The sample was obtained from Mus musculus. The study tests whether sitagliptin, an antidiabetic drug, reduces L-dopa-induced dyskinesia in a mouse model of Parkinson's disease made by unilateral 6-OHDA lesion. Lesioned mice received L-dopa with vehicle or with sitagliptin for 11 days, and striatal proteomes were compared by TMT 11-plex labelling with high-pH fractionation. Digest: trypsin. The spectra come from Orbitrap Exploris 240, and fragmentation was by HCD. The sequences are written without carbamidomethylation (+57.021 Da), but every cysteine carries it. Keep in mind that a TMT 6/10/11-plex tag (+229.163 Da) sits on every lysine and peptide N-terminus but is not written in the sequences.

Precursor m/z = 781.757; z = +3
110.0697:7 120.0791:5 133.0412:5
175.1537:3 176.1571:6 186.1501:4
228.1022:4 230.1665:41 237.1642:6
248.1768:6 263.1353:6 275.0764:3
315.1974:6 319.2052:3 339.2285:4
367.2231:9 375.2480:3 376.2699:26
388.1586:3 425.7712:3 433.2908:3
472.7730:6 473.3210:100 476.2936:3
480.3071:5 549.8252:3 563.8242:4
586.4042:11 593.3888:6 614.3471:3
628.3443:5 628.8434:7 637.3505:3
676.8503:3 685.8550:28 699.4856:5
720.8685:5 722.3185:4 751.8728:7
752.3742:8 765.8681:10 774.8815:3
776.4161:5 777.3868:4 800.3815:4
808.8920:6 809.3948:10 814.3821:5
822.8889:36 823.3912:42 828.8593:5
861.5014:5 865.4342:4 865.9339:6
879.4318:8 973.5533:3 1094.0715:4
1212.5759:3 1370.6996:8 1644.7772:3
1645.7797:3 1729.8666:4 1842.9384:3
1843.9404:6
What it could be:
1) HLLRETFEDCNLLPK: near certain
Modified residues: only the fixed ones | Molecular formula: C99[13C]8H173N25[15N]2O29S | Protein's organism: Mus musculus | Neutral mass: 2342.249 Da
Matched peaks: 473.3210 [y2+], 823.3912 [b11++ iso1], 230.1665 [cleaved tag], 822.8889 [b11++], 685.8550 [b9++], 376.2699 [y1+], 586.4042 [y3+], 765.8681 [b10++], 367.2231 [b1+], 1370.6996 [b9+], 879.4318 [b12++], 110.0697 [imm H], 628.8434 [b8++ iso1], 237.1642 [y2++], 593.3888 [b3+], 628.3443 [b8++], 120.0791 [imm F], 480.3071 [b2+], 861.5014 [b5-NH3+], 133.0412 [imm C(cam)], 699.4856 [y4+], 814.3821 [b11-NH3++], 339.2285 [a1+], 563.8242 [b7++], 1645.7797 [b11+ iso1], 676.8503 [b9-H2O++], 375.2480 [b4++], 275.0764 [int CN], 388.1586 [int CNL], 1644.7772 [b11+], 973.5533 [y6+]